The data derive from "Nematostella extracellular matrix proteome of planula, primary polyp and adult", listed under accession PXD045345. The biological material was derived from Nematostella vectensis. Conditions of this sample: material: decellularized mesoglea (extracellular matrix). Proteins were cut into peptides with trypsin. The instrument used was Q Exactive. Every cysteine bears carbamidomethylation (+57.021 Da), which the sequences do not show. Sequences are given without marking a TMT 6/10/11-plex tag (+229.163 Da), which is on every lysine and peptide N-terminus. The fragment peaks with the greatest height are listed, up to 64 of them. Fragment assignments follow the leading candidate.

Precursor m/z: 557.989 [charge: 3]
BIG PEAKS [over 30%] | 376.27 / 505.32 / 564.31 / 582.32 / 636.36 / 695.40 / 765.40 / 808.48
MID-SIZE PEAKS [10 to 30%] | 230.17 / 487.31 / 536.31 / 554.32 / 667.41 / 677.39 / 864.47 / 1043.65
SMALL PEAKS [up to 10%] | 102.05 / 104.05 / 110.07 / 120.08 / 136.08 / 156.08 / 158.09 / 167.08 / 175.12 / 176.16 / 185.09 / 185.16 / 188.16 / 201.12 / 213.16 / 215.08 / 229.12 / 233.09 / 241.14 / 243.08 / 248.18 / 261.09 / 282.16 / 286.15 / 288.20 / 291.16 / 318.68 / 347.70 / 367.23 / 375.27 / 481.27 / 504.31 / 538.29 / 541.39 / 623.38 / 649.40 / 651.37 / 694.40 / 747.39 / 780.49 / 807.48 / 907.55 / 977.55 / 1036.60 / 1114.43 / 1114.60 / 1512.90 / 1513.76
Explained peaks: 102.05 = imm(E) | 104.05 = imm(M) | 110.07 = imm(H) | 185.16 = LV-28 internal | 201.12 = VE-28 internal | 213.16 = LV internal | 229.12 = VE internal | 230.17 = cleaved tag | 233.09 = EM-28 internal | 241.14 = b2(2+) | 243.08 = EM-18 internal | 261.09 = EM internal | 318.68 = y3(2+) | 367.23 = b1 | 376.27 = y1 | 481.27 = b2 | 487.31 = y2-18 | 505.32 = y2 | 554.32 = a3 | 564.31 = b3-18 | 582.32 = b3 | 636.36 = y3 | 667.41 = a4 | 677.39 = b4-18 | 695.40 = b4 | 747.39 = y4-18 | 765.40 = y4 | 780.49 = a5 | 808.48 = b5 | 864.47 = y5 | 907.55 = b6 | 977.55 = y6 | 1036.60 = b7
Candidate peptides:
1) HNTLLVEMEK - high, 99%
PTMs: only the fixed ones
Chemical formula: C68[13C]8H128N16[15N]2O21S
Calculated monoisotopic mass: 1670.9431 Da
Explained intensity: 85%
Protein: Uncharacterized protein (NEMVEDRAFT_v1g242477, A7S2Y5)
Position in protein: 202-211
Neutral mass: 1670.945 Da